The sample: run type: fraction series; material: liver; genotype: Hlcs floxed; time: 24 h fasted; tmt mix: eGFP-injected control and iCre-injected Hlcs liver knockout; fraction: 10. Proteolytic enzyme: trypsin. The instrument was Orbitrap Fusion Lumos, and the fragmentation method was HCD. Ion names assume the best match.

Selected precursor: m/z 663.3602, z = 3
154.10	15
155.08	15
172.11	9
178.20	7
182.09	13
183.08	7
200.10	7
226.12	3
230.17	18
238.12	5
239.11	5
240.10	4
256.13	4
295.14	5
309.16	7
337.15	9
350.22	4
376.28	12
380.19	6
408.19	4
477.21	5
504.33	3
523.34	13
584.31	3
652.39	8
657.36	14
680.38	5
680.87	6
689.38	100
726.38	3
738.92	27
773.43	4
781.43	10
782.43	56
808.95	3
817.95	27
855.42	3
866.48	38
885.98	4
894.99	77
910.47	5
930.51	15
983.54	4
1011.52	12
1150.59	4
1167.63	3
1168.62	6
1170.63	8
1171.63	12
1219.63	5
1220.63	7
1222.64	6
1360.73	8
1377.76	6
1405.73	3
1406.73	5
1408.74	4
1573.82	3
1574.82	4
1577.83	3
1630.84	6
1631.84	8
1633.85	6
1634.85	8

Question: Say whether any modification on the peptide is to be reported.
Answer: Yes. To be listed: a TMT 6/10/11-plex tag on K16.

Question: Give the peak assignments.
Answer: y1 376.28, y2 523.34, y3 652.39, y4 781.43, y5 910.47, y6 1011.52, y7++ 584.31, y9 1377.76, y9++ 689.38, y10++ 738.92, y11++ 782.43, y12++ 817.95, y13++ 866.48, y14++ 894.99, y15++ 930.51, b2 200.10, y7-NH3 1150.59, y9-NH3 1360.73, y9-H2O++ 680.38, y9-NH3++ 680.87, y11-H2O++ 773.43, y12-H2O++ 808.95, y14-H2O++ 885.98, b2-H2O 182.09, b2-NH3 183.08, b3-H2O 239.11, b3-NH3 240.10, b4-NH3 337.15, b5-NH3 408.19, a2 172.11, precursor-H2O+++ 657.36, GP internal 155.08, AGP internal 226.12, PAS-H2O internal 238.12, PAS internal 256.13, PLRTEE internal 726.38, intact tag 230.17

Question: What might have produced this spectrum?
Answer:
- QAGPASVPLRTEEEFK[TMT6plex] | 0.99

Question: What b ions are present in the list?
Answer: b2.

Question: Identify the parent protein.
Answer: Protein disulfide-isomerase A3 (Pdia3, P27773), residues 131 to 146.

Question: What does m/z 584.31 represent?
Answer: It is y7++ at m/z 584.31: the last 7 residues (RTEEEFK), charge 2+.

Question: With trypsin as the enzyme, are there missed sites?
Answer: Missed cleavage count: 1; located after R10.